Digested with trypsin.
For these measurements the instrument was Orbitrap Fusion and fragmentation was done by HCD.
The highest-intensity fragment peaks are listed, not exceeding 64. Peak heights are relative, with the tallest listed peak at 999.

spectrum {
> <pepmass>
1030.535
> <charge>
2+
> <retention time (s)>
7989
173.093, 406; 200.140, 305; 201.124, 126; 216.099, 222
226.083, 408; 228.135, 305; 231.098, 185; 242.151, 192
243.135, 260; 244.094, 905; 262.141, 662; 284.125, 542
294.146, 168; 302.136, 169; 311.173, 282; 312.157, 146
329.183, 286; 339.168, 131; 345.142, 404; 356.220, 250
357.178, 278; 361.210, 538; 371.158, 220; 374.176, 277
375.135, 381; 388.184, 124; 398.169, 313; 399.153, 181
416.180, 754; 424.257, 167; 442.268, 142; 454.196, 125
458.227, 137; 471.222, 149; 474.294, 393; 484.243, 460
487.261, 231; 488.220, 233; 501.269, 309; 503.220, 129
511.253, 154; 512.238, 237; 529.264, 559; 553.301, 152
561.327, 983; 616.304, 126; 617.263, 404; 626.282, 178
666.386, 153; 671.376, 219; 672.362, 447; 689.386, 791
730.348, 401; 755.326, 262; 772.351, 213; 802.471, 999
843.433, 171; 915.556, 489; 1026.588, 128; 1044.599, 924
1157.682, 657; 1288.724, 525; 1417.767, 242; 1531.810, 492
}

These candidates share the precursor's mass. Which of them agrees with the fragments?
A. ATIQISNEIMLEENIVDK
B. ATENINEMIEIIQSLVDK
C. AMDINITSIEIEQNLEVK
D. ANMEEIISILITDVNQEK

Answer: B

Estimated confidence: 0.99
Fragment ions:
173.093 b2
200.140 int. NI-CO
201.124 int. SL
216.099 int. QS
226.083 int. EN-H2O
228.135 int. NI
231.098 int. TE
242.151 int. IQ
243.135 int. IE
244.094 int. EN
262.141 y2
284.125 b3-H2O
302.136 b3
311.173 int. IQS-H2O
329.183 int. IQS
339.168 int. ENI-H2O
345.142 int. TEN
356.220 int. IEI
357.178 int. ENI
361.210 y3
374.176 int. EMI
375.135 int. NEM
388.184 a4
398.169 b4-H2O
399.153 b4-NH3
416.180 b4
442.268 int. IIQS
458.227 int. TENI
471.222 int. ENIN
474.294 y4
487.261 int. MIEI
488.220 int. INEM
501.269 a5
503.220 int. EMIE
511.253 b5-H2O
512.238 b5-NH3
529.264 b5
561.327 y5
626.282 b6-NH3
671.376 y6-H2O
672.362 y6-NH3
689.386 y6
755.326 b7-NH3
772.351 b7
802.471 y7
915.556 y8
1026.588 y9-H2O
1044.599 y9
1157.682 y10
1288.724 y11
1417.767 y12
1531.810 y13